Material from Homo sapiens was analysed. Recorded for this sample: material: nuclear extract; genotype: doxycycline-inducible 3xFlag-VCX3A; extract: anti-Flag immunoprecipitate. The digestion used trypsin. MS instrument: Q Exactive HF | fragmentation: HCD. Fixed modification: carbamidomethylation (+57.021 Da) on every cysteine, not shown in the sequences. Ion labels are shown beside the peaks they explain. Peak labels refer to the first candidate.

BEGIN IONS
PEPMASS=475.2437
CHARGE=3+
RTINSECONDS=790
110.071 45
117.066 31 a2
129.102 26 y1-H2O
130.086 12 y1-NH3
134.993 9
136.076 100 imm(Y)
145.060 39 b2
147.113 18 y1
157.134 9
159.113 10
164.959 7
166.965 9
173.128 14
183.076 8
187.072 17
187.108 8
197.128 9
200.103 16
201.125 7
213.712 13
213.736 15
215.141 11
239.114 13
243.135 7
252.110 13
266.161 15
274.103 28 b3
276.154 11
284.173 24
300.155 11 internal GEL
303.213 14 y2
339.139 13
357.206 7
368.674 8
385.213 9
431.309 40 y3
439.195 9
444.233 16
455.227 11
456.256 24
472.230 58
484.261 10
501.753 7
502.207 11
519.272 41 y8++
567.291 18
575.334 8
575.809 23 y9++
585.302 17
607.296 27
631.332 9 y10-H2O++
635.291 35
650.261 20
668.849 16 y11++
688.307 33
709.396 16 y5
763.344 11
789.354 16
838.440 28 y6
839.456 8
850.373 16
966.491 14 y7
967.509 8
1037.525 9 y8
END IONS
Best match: SGELAQEYDKRK
Est. probability: 0.99
Modified residues: none
Molecular formula: C60H98N18O22
Mass error: -0.7 ppm
Bonds covered: 10 of 11
Protein: Structural maintenance of chromosomes protein 1A (SMC1A, Q14683)
Measured neutral mass: 1422.709 Da
Stretches of unproven order: Y8-D9